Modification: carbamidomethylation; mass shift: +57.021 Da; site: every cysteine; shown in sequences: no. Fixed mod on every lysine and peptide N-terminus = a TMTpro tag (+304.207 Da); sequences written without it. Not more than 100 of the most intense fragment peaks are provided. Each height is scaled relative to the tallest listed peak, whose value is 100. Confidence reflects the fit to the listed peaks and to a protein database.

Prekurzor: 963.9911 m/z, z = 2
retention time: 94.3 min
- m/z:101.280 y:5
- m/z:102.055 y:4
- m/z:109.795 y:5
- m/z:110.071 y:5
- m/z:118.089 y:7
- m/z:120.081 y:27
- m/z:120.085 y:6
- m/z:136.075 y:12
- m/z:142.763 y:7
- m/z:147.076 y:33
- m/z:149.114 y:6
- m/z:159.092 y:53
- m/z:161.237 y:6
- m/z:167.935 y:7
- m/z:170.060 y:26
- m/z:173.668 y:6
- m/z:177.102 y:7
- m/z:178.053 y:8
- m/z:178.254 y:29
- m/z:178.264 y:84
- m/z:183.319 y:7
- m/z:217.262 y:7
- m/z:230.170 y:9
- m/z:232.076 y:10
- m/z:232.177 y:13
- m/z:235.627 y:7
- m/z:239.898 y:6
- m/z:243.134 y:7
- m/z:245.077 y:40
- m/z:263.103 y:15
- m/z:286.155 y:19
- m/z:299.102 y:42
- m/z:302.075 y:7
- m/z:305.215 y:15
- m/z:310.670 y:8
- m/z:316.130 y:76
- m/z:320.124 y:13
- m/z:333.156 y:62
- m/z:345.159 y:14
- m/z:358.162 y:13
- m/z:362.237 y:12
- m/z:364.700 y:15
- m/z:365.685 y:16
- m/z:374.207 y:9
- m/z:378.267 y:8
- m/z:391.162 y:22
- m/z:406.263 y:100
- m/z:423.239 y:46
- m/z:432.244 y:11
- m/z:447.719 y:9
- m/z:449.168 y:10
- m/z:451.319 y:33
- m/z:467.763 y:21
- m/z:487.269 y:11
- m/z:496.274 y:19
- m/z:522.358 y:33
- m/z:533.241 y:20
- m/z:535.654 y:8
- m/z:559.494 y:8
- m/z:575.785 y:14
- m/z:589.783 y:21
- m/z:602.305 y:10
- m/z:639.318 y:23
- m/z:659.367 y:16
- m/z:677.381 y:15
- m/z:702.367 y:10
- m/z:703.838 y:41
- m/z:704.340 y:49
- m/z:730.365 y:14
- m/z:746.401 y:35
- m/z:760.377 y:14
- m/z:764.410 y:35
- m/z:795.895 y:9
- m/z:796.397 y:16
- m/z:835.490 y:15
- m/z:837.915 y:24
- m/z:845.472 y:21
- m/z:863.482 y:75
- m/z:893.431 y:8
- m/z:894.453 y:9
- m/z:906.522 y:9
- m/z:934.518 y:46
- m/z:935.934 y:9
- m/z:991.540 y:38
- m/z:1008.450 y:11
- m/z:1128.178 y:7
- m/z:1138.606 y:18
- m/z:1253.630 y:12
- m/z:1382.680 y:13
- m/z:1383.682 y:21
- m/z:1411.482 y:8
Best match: TPSSSVAGFDELVWQ
Est. probability: 0.99
Mods: only the fixed ones | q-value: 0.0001 | From protein: Protein arginine methyltransferase NDUFAF7, mitochondrial (Ndufaf7, Q9CWG8) | Residues: 422-436 | Organism: Mus musculus | Measured neutral mass: 1925.968 Da | Order not shown by the fragments: P2-S4, L12-V13
What each peak is: 102.055: imm. E | 120.081: imm. F | 147.076: y1 | 159.092: imm. W | 305.215: whole tag | 316.130: y2-NH3 | 320.124: int GFD | 333.156: y2 | 358.162: int DEL | 378.267: a1 | 391.162: int AGFD | 406.263: b1 | 449.168: int GFDE | 659.367: b4-H2O | 677.381: b4 | 746.401: b5-H2O | 764.410: b5 | 835.490: a6 | 845.472: b6-H2O | 863.482: b6 | 906.522: a7 | 934.518: b7 | 991.540: b8 | 1138.606: b9 | 1253.630: b10 | 1382.680: b11

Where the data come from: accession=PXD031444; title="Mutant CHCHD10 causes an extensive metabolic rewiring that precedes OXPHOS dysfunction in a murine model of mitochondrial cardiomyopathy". Derived from Mus musculus. Sample details: material: heart. The proteins underwent trypsin digestion. Spectra were acquired by HCD fragmentation; the instrument was Orbitrap Fusion Lumos.